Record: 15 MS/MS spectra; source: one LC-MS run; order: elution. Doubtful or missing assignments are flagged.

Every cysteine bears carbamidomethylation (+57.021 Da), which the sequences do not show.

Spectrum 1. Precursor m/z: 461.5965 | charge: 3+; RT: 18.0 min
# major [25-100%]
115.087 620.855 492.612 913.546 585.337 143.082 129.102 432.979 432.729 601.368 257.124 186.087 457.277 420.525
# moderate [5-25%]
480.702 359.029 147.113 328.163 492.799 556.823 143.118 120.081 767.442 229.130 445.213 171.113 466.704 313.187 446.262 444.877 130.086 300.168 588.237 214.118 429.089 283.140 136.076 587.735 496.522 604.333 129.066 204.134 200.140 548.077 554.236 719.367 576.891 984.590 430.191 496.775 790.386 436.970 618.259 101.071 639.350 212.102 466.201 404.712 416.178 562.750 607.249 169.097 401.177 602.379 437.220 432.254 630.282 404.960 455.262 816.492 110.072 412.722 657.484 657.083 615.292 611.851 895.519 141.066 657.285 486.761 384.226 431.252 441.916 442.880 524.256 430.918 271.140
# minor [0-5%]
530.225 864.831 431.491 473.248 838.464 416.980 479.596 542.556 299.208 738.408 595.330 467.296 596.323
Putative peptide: (carb)-VAGGAAPSKPASAKK
Match confidence: near certain, 99%
What each peak is: a1 (115.087) | y1-H2O (129.102) | y1-NH3 (130.086) | b1 (143.082) | y1 (147.113) | AGG internal (186.087) | b2 (214.118) | AGGA internal (257.124) | b3 (271.140) | a4 (300.168) | PSK internal (313.187) | b4 (328.163) | APSK internal (384.226) | PASAK internal (455.262) | y9^2 (457.277) | y10^2 (492.799) | y12^2 (556.823) | y13^2 (585.337) | y6 (601.368) | y14-H2O^2 (611.851) | y14^2 (620.855) | y8 (816.492) | y9 (913.546) | y10 (984.590)

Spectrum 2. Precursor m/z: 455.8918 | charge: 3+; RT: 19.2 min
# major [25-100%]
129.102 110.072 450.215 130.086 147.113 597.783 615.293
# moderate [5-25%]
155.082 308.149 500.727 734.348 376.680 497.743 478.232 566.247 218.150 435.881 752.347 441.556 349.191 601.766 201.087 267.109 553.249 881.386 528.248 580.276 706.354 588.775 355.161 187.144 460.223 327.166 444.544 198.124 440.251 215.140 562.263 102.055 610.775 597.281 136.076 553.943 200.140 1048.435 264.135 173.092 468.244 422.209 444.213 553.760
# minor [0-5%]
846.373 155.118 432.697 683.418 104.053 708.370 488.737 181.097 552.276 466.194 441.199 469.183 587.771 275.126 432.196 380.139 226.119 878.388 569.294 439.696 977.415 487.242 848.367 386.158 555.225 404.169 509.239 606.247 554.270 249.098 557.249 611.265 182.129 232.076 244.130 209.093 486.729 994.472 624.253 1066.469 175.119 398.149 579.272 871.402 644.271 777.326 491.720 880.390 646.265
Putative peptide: (carb)-KAEIEHHEMAK
Match confidence: near certain, 99%
What each peak is: imm E (102.055) | imm M (104.053) | imm H (110.072) | y1-H2O (129.102) | y1-NH3 (130.086) | y1 (147.113) | AE-CO internal (173.092) | y2-H2O (200.140) | AE internal (201.087) | y2 (218.150) | b2-NH3 (226.119) | EH-H2O internal (249.098) | EH internal (267.109) | HH internal (275.126) | y5^2 (308.149) | y3 (349.191) | b3-NH3 (355.161) | y6^2 (376.680) | HEM-H2O internal (380.139) | EHH-H2O internal (386.158) | HEM internal (398.149) | EHH internal (404.169) | y7-H2O^2 (432.196) | y7^2 (441.199) | precursor-NH3^3 (450.215) | y4-H2O (460.223) | b4-NH3 (468.244) | HEMA internal (469.183) | y4 (478.232) | y8-H2O^2 (488.737) | y8^2 (497.743) | b8-NH3^2 (500.727) | b8^2 (509.239) | y9^2 (562.263) | b9-NH3^2 (566.247) | y10-H2O^2 (588.775) | b5-NH3 (597.281) | y10^2 (597.783) | b10-NH3^2 (601.766) | y5 (615.293) | b6-NH3 (734.348) | y6 (752.347) | b7-NH3 (871.402) | y7 (881.386) | y8 (994.472)

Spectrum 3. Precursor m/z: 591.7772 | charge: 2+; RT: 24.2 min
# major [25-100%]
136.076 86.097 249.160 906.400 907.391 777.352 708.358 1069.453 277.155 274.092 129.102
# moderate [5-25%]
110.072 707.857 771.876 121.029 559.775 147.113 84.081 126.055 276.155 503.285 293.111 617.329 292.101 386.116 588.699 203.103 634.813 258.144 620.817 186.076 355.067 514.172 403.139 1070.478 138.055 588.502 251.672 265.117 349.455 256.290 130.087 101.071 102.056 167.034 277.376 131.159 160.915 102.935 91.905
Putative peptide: IYECNQVEK
Match confidence: likely, 80%
Not ruled out: IYECNQVQ(deam)K, long shot, 10%
Different peptides fit this precursor.
What each peak is under the best match: imm K-NH3 (84.081) | imm L/I (86.097) | imm Q (101.071) | imm E (102.056) | y1-H2O (129.102) | y1-NH3 (130.087) | imm Y (136.076) | y1 (147.113) | a2 (249.160) | y2-H2O (258.144) | YE-CO internal (265.117) | y2 (276.155) | b2 (277.155) | YE internal (293.111) | CNQ internal (403.139) | y4 (503.285) | y5 (617.329) | y6 (777.352) | y7 (906.400) | b7 (907.391) | y8 (1069.453)

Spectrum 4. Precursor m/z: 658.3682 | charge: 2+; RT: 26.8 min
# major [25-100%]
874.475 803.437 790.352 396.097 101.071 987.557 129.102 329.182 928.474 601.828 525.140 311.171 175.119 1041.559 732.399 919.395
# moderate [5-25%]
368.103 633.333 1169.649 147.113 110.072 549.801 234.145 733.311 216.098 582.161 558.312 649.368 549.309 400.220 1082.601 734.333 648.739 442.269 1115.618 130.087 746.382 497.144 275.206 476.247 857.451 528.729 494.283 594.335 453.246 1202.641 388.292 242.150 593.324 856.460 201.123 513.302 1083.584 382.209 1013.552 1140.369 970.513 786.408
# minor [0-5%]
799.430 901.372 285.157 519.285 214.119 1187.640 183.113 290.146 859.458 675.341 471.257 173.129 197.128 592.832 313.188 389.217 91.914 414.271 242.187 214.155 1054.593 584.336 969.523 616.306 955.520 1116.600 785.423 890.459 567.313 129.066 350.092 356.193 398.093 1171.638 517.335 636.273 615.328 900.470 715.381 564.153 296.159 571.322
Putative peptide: ISQLAAVNRESK
Match confidence: near certain, 99%
What each peak is: imm Q (101.071) | y1-H2O (129.102) | y1-NH3 (130.087) | y1 (147.113) | a2 (173.129) | b2-H2O (183.113) | b2 (201.123) | VN internal (214.119) | QL-CO internal (214.155) | SQ internal (216.098) | y2 (234.145) | QL internal (242.150) | AVN internal (285.157) | b3-H2O (311.171) | QLA internal (313.188) | b3 (329.182) | AAVN internal (356.193) | SQLA internal (400.220) | a4 (414.271) | b4 (442.269) | y9^2 (494.283) | b5 (513.302) | y4 (519.285) | y10-H2O^2 (549.309) | y10-NH3^2 (549.801) | y10^2 (558.312) | b6-NH3 (567.313) | b6 (584.336) | y11^2 (601.828) | y5-H2O (615.328) | y5-NH3 (616.306) | y5 (633.333) | precursor-H2O^2 (649.368) | y6 (732.399) | y7-H2O (785.423) | y7-NH3 (786.408) | y7 (803.437) | y8-H2O (856.460) | y8-NH3 (857.451) | y8 (874.475) | y9 (987.557) | b10 (1082.601) | y10 (1115.618) | y11 (1202.641)

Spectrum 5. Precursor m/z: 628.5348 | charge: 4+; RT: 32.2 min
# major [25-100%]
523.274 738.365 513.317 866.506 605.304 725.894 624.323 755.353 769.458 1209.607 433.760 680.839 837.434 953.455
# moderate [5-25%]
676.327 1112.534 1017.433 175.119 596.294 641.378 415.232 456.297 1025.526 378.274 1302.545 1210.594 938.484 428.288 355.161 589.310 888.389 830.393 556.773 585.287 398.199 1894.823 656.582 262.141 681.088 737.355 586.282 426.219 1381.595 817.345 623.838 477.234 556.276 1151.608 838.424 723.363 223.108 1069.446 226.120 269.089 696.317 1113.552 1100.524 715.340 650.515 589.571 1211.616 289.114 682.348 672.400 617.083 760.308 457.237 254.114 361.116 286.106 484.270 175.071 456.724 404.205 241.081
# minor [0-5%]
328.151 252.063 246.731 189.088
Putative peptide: NGNEANRWCAEPSSTVNTPHNR
Match confidence: very likely, 90%
What each peak is: y1 (175.119) | y4^2 (262.141) | b3-NH3 (269.089) | CAE internal (361.116) | y3 (426.219) | y4 (523.274) | y10^2 (556.773) | PSSTVN internal (586.282) | y11-H2O^2 (596.294) | y11^2 (605.304) | y5 (624.323) | y6 (738.365) | y7 (837.434) | y8 (938.484) | y9 (1025.526) | y11 (1209.607) | b11 (1302.545)

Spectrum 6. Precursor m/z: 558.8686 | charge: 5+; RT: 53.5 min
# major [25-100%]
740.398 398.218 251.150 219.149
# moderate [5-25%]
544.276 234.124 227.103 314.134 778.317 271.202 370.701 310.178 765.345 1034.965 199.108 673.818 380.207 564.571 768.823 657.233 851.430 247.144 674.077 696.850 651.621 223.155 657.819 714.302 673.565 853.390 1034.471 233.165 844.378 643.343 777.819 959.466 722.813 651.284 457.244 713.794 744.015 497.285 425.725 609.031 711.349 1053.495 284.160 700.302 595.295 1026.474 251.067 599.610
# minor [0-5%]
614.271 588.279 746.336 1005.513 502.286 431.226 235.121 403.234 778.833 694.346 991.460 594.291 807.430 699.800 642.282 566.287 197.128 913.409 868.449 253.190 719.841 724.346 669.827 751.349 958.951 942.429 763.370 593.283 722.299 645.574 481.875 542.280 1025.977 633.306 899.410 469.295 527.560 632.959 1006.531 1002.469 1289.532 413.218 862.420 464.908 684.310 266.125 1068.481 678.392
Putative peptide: VFIHPESPSTGHYWM(ox)HQPVSFYK
Match confidence: near certain, 99%
What each peak is: a2 (219.149) | b2 (247.144) | PVS internal (284.160) | y2 (310.178) | PES internal (314.134) | y6^2 (370.701) | FIH internal (398.218) | y7-H2O^2 (425.725) | PVSF internal (431.226) | y3 (457.244) | a4 (469.295) | b4 (497.285) | y4 (544.276) | PVSFY internal (594.291) | y14^3 (599.610) | y5 (643.343) | b17^3 (684.310) | y6 (740.398) | y11^2 (751.349) | y19^3 (765.345) | y7-NH3 (851.430) | y7 (868.449) | y15^2 (942.429) | y17-CH4SO^2 (1002.469) | y8 (1005.513) | y17^2 (1034.471) | y17^2 isotope (1034.965)

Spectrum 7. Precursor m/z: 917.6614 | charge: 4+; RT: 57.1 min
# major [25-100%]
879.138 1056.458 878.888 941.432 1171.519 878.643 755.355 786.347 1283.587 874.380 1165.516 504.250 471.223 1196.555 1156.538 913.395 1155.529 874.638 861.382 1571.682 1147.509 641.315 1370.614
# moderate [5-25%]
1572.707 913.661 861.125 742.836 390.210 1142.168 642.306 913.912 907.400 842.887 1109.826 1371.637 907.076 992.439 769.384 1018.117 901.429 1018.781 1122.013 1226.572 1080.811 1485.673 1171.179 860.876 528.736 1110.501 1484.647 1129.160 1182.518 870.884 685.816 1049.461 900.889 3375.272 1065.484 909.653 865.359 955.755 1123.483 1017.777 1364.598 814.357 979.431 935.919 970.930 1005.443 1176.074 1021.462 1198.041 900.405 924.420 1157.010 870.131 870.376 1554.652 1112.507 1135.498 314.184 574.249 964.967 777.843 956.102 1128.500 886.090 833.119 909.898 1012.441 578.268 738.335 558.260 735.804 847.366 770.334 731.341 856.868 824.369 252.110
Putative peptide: GVAGGSSTWFHNHSNSGGGWLSNSGAVDWNHNGTGR
Match confidence: near certain, 99%
What each peak is: HN internal (252.110) | y4 (390.210) | y8^2 (471.223) | y5 (504.250) | y9^2 (528.736) | y10^2 (578.268) | y6 (641.315) | y12^2 (642.306) | y13^2 (685.816) | y7-NH3 (738.335) | y14^2 (742.836) | y7 (755.355) | b15^2 (770.334) | y15-NH3^2 (777.843) | y15^2 (786.347) | y16^2 (842.887) | y33^4 (860.876) | y33^4 isotope (861.125) | y33^4 2nd isotope (861.382) | b18^2 (870.884) | y34^4 (878.643) | y34^4 isotope (878.888) | y34^4 2nd isotope (879.138) | precursor-NH3^4 (913.395) | y8-NH3 (924.420) | y17^2 (935.919) | y8 (941.432) | y27^3 (955.755) | b20^2 (992.439) | y20-H2O^2 (1012.441) | y28^3 (1017.777) | y28^3 isotope (1018.117) | y20^2 (1021.462) | y9 (1056.458) | y22^2 (1122.013) | y32^3 (1128.500) | y33^3 (1147.509) | y10 (1155.529) | y10 isotope (1156.538) | y23-NH3^2 (1157.010) | y23^2 (1165.516) | y34^3 (1171.179) | y34^3 isotope (1171.519) | y11 (1226.572) | y12 (1283.587) | y13 (1370.614) | y14 (1484.647) | y15-NH3 (1554.652) | y15 (1571.682)

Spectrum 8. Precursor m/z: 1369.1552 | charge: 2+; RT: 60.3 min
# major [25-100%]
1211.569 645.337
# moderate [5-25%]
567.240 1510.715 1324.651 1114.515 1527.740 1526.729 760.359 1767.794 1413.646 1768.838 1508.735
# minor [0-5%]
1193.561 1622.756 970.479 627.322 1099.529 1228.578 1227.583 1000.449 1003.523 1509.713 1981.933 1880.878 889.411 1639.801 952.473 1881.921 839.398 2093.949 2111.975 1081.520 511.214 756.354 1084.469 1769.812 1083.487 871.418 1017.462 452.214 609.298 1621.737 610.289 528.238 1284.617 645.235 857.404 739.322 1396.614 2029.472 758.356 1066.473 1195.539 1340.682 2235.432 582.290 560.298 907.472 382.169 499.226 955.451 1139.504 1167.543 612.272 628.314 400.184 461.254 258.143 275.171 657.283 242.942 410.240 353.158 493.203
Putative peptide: VGANGEVETLEQGELPPQEDPSWQK
Match confidence: near certain, 99%
What each peak is: y2-NH3 (258.143) | y2 (275.171) | b5-NH3 (382.169) | NGEV internal (400.184) | PPQE internal (452.214) | y3 (461.254) | PSWQ internal (499.226) | b6-NH3 (511.214) | b6 (528.238) | PPQED internal (567.240) | b7-H2O (609.298) | b7-NH3 (610.289) | b7 (627.322) | y5-NH3 (628.314) | y5 (645.337) | b8-NH3 (739.322) | b8 (756.354) | y6 (760.359) | b9-H2O (839.398) | b9 (857.404) | y7 (889.411) | b10-H2O (952.473) | b10 (970.479) | y8-NH3 (1000.449) | y8 (1017.462) | b11-H2O (1081.520) | b11 (1099.529) | y9 (1114.515) | y10-H2O (1193.561) | y10 (1211.569) | b12 (1227.583) | b12 isotope (1228.578) | b13 (1284.617) | y11 (1324.651) | b14-NH3 (1396.614) | b14 (1413.646) | b15-H2O (1508.735) | b15-NH3 (1509.713) | y13 (1510.715) | b15 (1526.729) | b15 isotope (1527.740) | y14-NH3 (1621.737) | y15 (1767.794) | y16 (1880.878) | y17 (1981.933) | y18-NH3 (2093.949)

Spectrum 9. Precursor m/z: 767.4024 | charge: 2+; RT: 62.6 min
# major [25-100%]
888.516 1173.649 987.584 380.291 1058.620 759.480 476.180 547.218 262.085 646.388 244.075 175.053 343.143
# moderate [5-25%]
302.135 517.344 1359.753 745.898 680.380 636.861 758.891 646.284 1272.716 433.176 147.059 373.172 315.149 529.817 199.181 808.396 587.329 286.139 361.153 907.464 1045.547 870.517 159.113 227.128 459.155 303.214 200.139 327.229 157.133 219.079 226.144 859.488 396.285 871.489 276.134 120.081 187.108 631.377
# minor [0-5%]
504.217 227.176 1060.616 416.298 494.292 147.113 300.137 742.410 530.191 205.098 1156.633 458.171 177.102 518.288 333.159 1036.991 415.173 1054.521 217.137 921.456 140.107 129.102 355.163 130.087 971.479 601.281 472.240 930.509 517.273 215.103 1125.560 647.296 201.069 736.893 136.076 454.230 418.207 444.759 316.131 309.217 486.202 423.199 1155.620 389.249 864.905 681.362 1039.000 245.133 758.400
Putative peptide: (carb)-MSVDAVEIETLRK
Match confidence: near certain, 99%
What each peak is: y1-H2O (129.102) | y1-NH3 (130.087) | a1 (147.059) | y1 (147.113) | SV-CO internal (159.113) | b1 (175.053) | SV internal (187.108) | VD internal (215.103) | b2-H2O (244.075) | b2 (262.085) | VDA internal (286.139) | SVD internal (302.135) | y2 (303.214) | a3 (333.159) | b3-H2O (343.143) | b3 (361.153) | SVDA internal (373.172) | y3 (416.298) | y7^2 (444.759) | b4-H2O (458.171) | b4 (476.180) | y8^2 (494.292) | y4 (517.344) | y9^2 (529.817) | b5 (547.218) | y10^2 (587.329) | y11^2 (636.861) | b6 (646.284) | y5 (646.388) | y12^2 (680.380) | precursor-H2O^2 (758.400) | precursor-NH3^2 (758.891) | y6 (759.480) | y7-NH3 (871.489) | y7 (888.516) | y8 (987.584) | y9 (1058.620) | y10-NH3 (1156.633) | y10 (1173.649) | y11 (1272.716) | y12 (1359.753)

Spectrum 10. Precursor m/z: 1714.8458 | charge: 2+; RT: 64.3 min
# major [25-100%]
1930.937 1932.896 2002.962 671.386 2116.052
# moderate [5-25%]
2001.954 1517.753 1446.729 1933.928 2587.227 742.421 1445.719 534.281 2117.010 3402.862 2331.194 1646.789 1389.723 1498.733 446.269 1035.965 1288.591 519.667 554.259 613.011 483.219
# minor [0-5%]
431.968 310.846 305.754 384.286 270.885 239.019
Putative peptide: VLSSCPQAGEATLLAPSTEAGGGLTCASAPQGTLR
Match confidence: toss-up, 60%
What each peak is: y4 (446.269) | PQAGE internal (483.219) | PQAGEA internal (554.259) | y6 (671.386) | y7 (742.421) | y15 (1445.719) | y15 isotope (1446.729) | b15 (1498.733) | y20 (1930.937) | y21 (2001.954) | y21 isotope (2002.962)

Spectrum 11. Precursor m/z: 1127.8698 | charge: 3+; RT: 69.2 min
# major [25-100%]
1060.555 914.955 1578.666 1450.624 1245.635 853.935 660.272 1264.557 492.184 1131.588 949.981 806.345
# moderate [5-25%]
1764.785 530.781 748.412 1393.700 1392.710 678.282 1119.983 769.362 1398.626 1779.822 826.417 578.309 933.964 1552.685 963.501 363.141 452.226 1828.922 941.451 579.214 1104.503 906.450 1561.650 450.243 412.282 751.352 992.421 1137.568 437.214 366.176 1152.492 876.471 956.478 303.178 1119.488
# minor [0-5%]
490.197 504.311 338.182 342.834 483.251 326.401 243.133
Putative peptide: LESVSFNQTGPYNDPPGNAFNAPSQGLQFQR isolated at M+1
Match confidence: very likely, 85%
What each peak is: b2 (243.133) | y2 (303.178) | PPGN internal (366.176) | PPGNA internal (437.214) | y3 (450.243) | PYND internal (490.197) | y9^2 (530.781) | y4 (578.309) | y6 (748.412) | y7 (876.471) | y17-NH3^2 (906.450) | y17^2 (914.955) | y8 (963.501) | y9 (1060.555) | y10 (1131.588) | y11 (1245.635) | y12 (1392.710) | b14 (1552.685) | y17 (1828.922)

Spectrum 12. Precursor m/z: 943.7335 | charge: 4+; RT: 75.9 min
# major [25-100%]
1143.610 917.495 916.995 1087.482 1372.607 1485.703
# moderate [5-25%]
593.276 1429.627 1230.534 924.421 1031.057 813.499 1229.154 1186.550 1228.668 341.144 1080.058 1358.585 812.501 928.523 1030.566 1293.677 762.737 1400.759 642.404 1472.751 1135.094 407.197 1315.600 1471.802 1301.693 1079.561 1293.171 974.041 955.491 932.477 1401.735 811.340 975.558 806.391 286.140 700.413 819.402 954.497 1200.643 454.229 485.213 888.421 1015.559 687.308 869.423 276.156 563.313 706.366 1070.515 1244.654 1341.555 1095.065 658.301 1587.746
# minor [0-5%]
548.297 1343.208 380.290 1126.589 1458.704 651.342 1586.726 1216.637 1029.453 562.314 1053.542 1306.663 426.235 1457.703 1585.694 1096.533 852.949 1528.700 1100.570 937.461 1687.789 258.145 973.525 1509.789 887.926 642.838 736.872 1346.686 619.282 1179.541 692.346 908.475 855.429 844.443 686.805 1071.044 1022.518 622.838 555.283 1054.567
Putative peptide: FEAHPNDLYVEGLPENIPFRSPSWYGIPRLEK isolated at M+1
Match confidence: very likely, 85%
What each peak is: y2-H2O (258.145) | y2 (276.156) | VEG internal (286.140) | PEN internal (341.144) | LPEN internal (454.229) | b4 (485.213) | y5 (642.404) | b11^2 (658.301) | b12^2 (686.805) | b12^2 isotope (687.308) | y19^3 (762.737) | b7 (811.340) | y7 (812.501) | y15-NH3^2 (908.475) | y15^2 (916.995) | y15^2 isotope (917.495) | b8 (924.421) | y16^2 (973.525) | y8 (975.558) | y17^2 (1030.566) | b9 (1087.482) | y18^2 (1095.065) | y19-NH3^2 (1135.094) | y19^2 (1143.610) | b10 (1186.550) | y21^2 (1228.668) | y22^2 (1293.171) | y22^2 isotope (1293.677) | b11 (1315.600) | b12 (1372.607) | a13 (1457.703) | a13 isotope (1458.704) | y25-H2O^2 (1471.802) | b13 (1485.703)
Looks chimeric with: SVRLPFLDSQTGVAQSNCYIWMEK (3+), giving y3 (407.197) | y4 (593.276) | b6 (700.413) | b7 (813.499) | y6 (869.423) | b8 (928.523) | b9 (1015.559) | y7 (1029.453) | y9 (1230.534) | y10 (1358.585) | b13 (1400.759) | y11 (1429.627) | y12 (1528.700)

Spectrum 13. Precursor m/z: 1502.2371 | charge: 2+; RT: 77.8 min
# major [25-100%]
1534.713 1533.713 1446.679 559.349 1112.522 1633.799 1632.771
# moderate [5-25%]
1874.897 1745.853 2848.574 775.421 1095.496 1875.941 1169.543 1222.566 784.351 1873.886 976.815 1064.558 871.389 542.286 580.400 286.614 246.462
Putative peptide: QVSVTNDGSQLGALVSPECGDLSEPTTLK isolated at M+1
Match confidence: very likely, 90%
What each peak is: y5 (559.349) | y7 (775.421) | b8-NH3 (784.351) | b9-NH3 (871.389) | b11-NH3 (1112.522) | b12-NH3 (1169.543) | y13 (1446.679) | y14 (1533.713) | y14 isotope (1534.713) | y15 (1632.771) | y16 (1745.853) | y18 (1873.886) | y18 isotope (1874.897)

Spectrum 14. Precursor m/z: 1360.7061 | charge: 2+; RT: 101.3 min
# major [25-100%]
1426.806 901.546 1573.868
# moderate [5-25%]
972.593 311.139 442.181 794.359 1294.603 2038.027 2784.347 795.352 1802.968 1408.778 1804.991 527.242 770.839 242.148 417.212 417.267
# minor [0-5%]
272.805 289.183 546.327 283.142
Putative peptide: FYMIQSFTQFPGNSVAPAALFLAAK isolated at M+1
Match confidence: very likely, 90%
What each peak is: IQ internal (242.148) | a2 (283.142) | y3 (289.183) | b2 (311.139) | b3 (442.181) | y9 (901.546) | y10 (972.593) | y15-H2O (1408.778) | y15 (1426.806) | y16 (1573.868) | y18 (1802.968)

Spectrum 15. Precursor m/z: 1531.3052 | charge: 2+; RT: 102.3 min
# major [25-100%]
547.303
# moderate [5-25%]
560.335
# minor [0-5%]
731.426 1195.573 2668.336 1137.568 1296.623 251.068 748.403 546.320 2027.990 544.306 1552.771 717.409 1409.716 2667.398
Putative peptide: APLIPTLNTIVQYLDLTPNQEYLFER
Match confidence: toss-up, 60%
What each peak is: y9 (1195.573) | y10 (1296.623) | y11 (1409.716) | y16 (2027.990) | y22 (2667.398)

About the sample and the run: Taxonomy: Homo sapiens. Sample details: strain: U2OS; treatment: untreated; time: 0 h; extract: His10-SUMO-2 conjugate purification (denaturing). Proteins were cut into peptides with trypsin. For these spectra the fragmentation method was HCD.